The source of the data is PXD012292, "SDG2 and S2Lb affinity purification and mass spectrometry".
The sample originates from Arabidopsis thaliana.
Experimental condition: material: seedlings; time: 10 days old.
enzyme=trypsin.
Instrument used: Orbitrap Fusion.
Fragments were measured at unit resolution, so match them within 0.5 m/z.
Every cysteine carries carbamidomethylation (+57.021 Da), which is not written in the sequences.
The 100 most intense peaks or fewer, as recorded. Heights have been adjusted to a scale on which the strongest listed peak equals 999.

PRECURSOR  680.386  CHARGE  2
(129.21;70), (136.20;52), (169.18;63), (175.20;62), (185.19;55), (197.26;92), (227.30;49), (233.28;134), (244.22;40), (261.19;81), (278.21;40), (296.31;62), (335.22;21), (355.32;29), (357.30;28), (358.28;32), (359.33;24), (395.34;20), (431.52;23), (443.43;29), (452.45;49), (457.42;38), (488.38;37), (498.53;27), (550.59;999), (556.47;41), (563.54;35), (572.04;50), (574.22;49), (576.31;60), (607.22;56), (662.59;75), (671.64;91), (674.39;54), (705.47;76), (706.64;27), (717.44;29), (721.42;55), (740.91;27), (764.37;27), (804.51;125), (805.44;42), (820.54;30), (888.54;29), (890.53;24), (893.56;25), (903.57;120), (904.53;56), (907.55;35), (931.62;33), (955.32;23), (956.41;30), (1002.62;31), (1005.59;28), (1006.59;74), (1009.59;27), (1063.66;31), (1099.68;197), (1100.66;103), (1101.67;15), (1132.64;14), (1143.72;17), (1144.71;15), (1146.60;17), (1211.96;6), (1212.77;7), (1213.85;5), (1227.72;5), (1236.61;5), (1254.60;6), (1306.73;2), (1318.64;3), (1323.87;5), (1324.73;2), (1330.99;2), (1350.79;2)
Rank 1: FLPVVVEASKDR
Confidence: confident, 99%
Chemical formula: C62H102N16O18
Explained intensity: 59%
From protein: Serine/threonine-protein phosphatase 2A 65 kDa regulatory subunit A alpha isoform (PP2AA1, Q38845)
Residues: 515-526
Organism: Arabidopsis thaliana
Observed mass: 1358.757 Da
Interpreted peaks: y10²⁺ (550.59), y10 (1099.68), a2 (233.28), y7 (804.51), y8 (903.57), y10+i (1100.66), precursor-H2O²⁺ (671.64), b2 (261.19), y6 (705.47), y1 (175.20), y5 (576.31), y8+i (904.53), y8²⁺ (452.45), y7+i (805.44), b5 (556.47), b2-NH3 (244.22), b4 (457.42), y4-NH3 (488.38), b3 (358.28), y9 (1002.62), y6+i (706.64)